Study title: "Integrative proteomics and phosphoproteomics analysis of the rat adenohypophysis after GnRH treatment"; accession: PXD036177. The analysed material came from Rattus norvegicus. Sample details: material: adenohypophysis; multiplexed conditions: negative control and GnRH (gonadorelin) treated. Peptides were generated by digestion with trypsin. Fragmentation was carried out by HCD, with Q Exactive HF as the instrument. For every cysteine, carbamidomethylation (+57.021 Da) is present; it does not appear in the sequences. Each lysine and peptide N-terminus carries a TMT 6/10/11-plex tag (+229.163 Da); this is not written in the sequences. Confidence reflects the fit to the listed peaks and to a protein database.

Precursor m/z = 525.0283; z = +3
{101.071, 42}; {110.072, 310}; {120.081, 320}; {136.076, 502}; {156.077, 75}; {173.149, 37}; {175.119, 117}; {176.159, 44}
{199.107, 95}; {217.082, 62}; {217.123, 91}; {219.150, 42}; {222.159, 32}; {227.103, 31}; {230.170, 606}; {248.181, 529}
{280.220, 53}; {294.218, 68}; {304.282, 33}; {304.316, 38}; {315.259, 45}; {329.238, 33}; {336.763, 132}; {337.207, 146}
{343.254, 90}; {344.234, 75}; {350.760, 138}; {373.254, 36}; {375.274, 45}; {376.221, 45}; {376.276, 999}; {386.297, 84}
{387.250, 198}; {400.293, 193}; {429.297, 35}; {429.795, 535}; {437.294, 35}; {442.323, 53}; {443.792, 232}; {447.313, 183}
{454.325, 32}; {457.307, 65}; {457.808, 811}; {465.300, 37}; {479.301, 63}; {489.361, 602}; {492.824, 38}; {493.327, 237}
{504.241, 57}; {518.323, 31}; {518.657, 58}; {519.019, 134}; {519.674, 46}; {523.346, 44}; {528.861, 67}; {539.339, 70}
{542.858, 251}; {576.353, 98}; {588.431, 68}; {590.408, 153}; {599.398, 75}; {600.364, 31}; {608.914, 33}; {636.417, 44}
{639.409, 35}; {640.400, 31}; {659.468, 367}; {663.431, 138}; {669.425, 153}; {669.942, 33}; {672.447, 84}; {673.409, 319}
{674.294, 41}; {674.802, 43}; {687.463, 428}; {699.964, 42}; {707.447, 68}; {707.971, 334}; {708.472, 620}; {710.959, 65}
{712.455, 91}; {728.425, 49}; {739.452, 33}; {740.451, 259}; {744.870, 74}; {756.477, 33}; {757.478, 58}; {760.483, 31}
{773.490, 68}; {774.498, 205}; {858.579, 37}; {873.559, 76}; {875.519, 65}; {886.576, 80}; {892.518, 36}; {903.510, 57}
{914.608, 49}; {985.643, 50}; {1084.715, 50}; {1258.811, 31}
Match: KIVDAVIK
Match confidence: 0.99
Modifications: only the fixed ones | Error: +3.0 ppm | Backbone bonds with an ion: 7 of 7 | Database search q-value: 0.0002
What each peak is: 230.170 (tag ion), 294.218 (b1++), 350.760 (b2++), 376.276 (y1), 400.293 (b3++), 457.808 (b4++), 489.361 (y2), 493.327 (b5++), 519.019 (prec-H2O+++), 542.858 (b6++), 588.431 (y3), 599.398 (b7++), 659.468 (y4), 756.477 (y5-H2O), 774.498 (y5), 873.559 (y6), 914.608 (b4), 985.643 (b5), 1084.715 (b6)